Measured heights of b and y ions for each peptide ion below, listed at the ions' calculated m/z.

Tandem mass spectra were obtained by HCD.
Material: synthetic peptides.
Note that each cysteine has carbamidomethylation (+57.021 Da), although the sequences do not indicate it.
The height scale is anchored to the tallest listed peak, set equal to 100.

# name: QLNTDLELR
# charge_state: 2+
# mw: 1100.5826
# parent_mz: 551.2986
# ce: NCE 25
175.119, 18 y1
242.150, 37 b2
288.203, 48 y2
356.193, 6 b3
373.706, 3 y6++
417.246, 48 y3
430.727, 18 y7++
457.241, 2 b4
487.269, 2 y8++
530.330, 66 y4
572.267, 2 b5
645.357, 73 y5
746.404, 50 y6
814.394, 2 b7
860.447, 100 y7
973.531, 9 y8

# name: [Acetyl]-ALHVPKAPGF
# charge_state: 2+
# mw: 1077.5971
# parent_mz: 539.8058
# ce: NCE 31
166.086, 4 y1
223.108, 3 y2
227.139, 2 b2
320.160, 81 y3
364.198, 100 b3
391.198, 18 y4
426.740, 33 y8++
428.756, 6 b8++
457.266, 5 b9++
463.266, 67 b4
483.282, 7 y9++
519.293, 4 y5
616.345, 72 y6
688.414, 3 b6
715.414, 24 y7
759.451, 13 b7
852.473, 6 y8
913.525, 1 b9

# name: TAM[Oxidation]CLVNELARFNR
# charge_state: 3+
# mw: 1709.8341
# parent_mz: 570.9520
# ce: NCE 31
173.092, 13 b2
175.119, 4 y1
320.127, 3 b3
388.730, 4 y6++
453.251, 2 y7++
510.273, 18 y8++
559.807, 48 y9++
616.349, 43 y10++
696.364, 100 y11++
769.882, 43 y12++
805.401, 4 y13++

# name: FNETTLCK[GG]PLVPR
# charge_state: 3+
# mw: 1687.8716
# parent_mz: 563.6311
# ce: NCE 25
175.119, 4 y1
262.119, 23 b2
272.172, 26 y2
291.192, 26 y5++
371.240, 7 y3
391.161, 5 b3
412.261, 15 y6++
484.324, 8 y4
492.276, 20 y7++
548.818, 14 y8++
581.377, 100 y5
599.342, 15 y9++
649.866, 16 y10++
714.387, 31 y11++
771.409, 16 y12++
823.515, 6 y6
866.371, 5 b7
983.545, 9 y7
1108.509, 4 b8

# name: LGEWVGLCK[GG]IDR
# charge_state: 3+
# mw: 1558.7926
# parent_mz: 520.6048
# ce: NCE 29
171.113, 26 b2
175.119, 15 y1
290.146, 15 y2
300.155, 13 b3
323.188, 3 y4++
403.203, 15 y5++
459.745, 12 y6++
486.235, 6 b4
488.256, 23 y7++
537.790, 30 y8++
585.303, 3 b5
630.830, 24 y9++
642.325, 9 b6
645.368, 21 y4
695.351, 7 y10++
723.862, 25 y11++
755.409, 2 b7
805.398, 43 y5
918.483, 14 y6
975.504, 100 y7
1074.572, 20 y8
1260.652, 2 y9

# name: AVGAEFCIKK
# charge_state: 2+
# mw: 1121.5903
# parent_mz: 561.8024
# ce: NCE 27
147.113, 6 y1
171.113, 30 b2
228.134, 11 b3
275.208, 5 y2
299.171, 5 b4
388.292, 2 y3
412.720, 2 y6++
428.214, 3 b5
448.239, 5 y7++
476.750, 60 y8++
526.284, 24 y9++
548.323, 4 y4
695.391, 13 y5
824.433, 18 y6
848.397, 2 b8
895.471, 7 y7
952.492, 100 y8
976.492, 2 b9

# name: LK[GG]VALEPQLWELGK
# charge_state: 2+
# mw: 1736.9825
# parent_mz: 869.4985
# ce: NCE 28
147.113, 3 y1
204.134, 12 y2
317.218, 13 y3
356.229, 41 b2
446.261, 13 y4
455.298, 42 b3
497.290, 2 b8++
526.335, 24 b4
553.832, 1 b9++
632.340, 18 y5
639.419, 22 b5
646.872, 1 b10++
711.393, 2 b11++
745.424, 7 y6
768.461, 36 b6
812.956, 19 y13++
873.483, 2 y7
970.536, 100 y8
993.573, 2 b8
1099.578, 37 y9
1106.657, 7 b9
1212.662, 34 y10
1283.699, 67 y11
1292.736, 5 b10
1382.768, 80 y12
1421.779, 5 b11
1534.863, 3 b12
1591.884, 1 b13

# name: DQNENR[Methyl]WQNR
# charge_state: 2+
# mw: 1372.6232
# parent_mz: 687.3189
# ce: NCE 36
175.119, 24 y1
244.093, 30 b2
289.162, 16 y2
358.136, 6 b3
417.220, 24 y3
444.233, 28 y6++
565.776, 6 y8++
603.300, 36 y4
629.805, 100 y9++
1085.476, 7 b8

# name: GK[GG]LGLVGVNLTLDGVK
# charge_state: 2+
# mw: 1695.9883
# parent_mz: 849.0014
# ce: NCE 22
147.113, 6 y1
246.181, 1 y2
300.167, 30 b2
303.203, 12 y3
413.251, 43 b3
418.230, 5 y4
470.272, 9 b4
531.314, 4 y5
583.356, 41 b5
632.361, 8 y6
682.425, 81 b6
699.422, 6 y14++
739.446, 8 b7
745.445, 4 y7
775.949, 3 b15++
820.491, 10 y15++
838.515, 21 b8
859.488, 29 y8
952.557, 2 b9
958.557, 10 y9
1015.578, 100 y10
1065.641, 5 b10
1114.647, 57 y11
1166.689, 3 b11
1227.731, 12 y12
1279.773, 3 b12
1284.752, 56 y13
1394.800, 6 b13
1397.836, 42 y14
1550.890, 4 b15

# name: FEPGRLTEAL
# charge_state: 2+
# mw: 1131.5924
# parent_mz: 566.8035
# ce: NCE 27
132.102, 5 y1
203.139, 5 y2
277.118, 31 b2
428.748, 100 y8++
501.256, 3 b9++
759.436, 2 y7
801.425, 1 b7
856.489, 79 y8
930.468, 4 b8
1001.505, 3 b9

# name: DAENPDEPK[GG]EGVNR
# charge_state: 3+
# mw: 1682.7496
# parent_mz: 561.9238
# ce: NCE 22
187.071, 23 b2
289.162, 2 y2
316.114, 16 b3
408.720, 3 y6++
430.157, 14 b4
445.252, 11 y4
457.246, 40 y7++
521.767, 3 y8++
555.739, 2 b9++
574.294, 11 y5
579.281, 3 y9++
620.260, 2 b10++
627.807, 100 y10++
684.829, 52 y11++
749.350, 40 y12++
771.279, 7 b7
784.869, 2 y13++
913.485, 6 y7

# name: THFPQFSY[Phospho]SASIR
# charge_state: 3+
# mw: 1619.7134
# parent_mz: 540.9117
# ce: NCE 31
175.119, 24 y1
239.114, 39 b2
288.203, 9 y2
306.150, 13 b5++
375.235, 45 y3
386.182, 93 b3
432.187, 32 y7++
446.272, 42 y4
483.235, 3 b4
505.721, 15 y8++
533.304, 100 y5
611.294, 55 b5
758.362, 29 b6
776.334, 78 y6
863.366, 71 y7
1010.434, 24 y8